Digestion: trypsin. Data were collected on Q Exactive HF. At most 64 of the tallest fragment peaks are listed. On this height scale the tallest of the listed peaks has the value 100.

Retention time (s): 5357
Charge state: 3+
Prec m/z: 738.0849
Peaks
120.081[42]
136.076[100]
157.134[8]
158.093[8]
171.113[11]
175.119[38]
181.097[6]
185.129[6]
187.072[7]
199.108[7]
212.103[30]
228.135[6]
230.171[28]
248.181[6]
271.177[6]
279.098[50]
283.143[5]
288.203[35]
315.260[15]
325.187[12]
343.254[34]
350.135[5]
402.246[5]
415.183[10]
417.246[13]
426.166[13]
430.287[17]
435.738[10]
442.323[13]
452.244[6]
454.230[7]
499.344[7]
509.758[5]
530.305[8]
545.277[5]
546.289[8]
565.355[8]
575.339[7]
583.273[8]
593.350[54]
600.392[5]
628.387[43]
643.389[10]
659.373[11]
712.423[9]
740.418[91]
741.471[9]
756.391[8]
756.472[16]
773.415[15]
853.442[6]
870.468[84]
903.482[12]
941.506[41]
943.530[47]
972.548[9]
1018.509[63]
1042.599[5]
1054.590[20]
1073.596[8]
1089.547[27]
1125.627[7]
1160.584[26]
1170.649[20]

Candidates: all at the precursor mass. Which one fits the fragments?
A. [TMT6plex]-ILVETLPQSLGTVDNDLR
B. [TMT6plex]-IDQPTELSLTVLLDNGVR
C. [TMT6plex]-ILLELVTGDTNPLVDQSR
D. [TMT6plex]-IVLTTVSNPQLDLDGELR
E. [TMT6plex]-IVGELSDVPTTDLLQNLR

Answer: E
Matches among the b and y ions: 5 for A, 2 for B, 2 for C, 5 for D and 16 for E.

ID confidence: 99%
Annotated peaks: 175.119 = y1 +R, 288.203 = y2 +L, 402.246 = y3 +N, 530.305 = y4 +Q, 643.389 = y5 +L, 756.472 = y6 +L, 972.548 = y8 +TD, 1073.596 = y9 +T, 1170.649 = y10 +P, 343.254 = b1 +[TMT6plex]-I, 442.323 = b2 +V, 499.344 = b3 +G, 628.387 = b4 +E, 741.471 = b5 +L, 943.530 = b7 +SD, 1042.599 = b8 +V, 158.093 = y1-NH3, 271.177 = y2-NH3, 315.260 = a1, 600.392 = a4, 415.183 = int PTTD, 230.171 = cleaved tag